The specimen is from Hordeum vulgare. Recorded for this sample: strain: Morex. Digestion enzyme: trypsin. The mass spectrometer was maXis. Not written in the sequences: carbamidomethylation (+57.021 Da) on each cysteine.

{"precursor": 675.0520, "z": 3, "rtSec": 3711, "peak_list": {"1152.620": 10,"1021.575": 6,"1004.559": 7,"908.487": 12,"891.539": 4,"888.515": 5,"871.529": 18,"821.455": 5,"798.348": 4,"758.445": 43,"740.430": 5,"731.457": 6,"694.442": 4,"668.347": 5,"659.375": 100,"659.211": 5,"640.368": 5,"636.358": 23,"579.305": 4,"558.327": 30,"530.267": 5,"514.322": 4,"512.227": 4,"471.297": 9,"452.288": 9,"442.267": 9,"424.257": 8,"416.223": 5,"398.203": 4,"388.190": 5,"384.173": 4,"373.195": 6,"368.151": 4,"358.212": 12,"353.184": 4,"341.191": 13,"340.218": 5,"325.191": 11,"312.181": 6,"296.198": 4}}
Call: ISQLLHESLMLVTSLNPK
Match confidence: firm, 99%
Elemental formula: C90H155N23O27S; Monoisotopic mass: 2022.1183 Da; Mass error: +7.8 ppm; Matched intensity: 64%; Cleavages seen: 10 of 17; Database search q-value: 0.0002; From protein: fumarate hydratase (LOC123448683, A0A8I6XFJ2); Location: 428-445; Species: Hordeum vulgare; Order not fixed by the main ion series: I1-L4, L5-E7, N16-K18
Fragment annotation: {"internal LNP": 325.19, "y3": 358.21, "b4-H2O": 424.26, "b4": 442.27, "y4": 471.30, "y5": 558.33, "y6": 659.38, "y7-H2O": 740.43, "y7": 758.45, "b7": 821.46, "y8": 871.53, "b8": 908.49, "b9": 1021.58, "b10": 1152.62}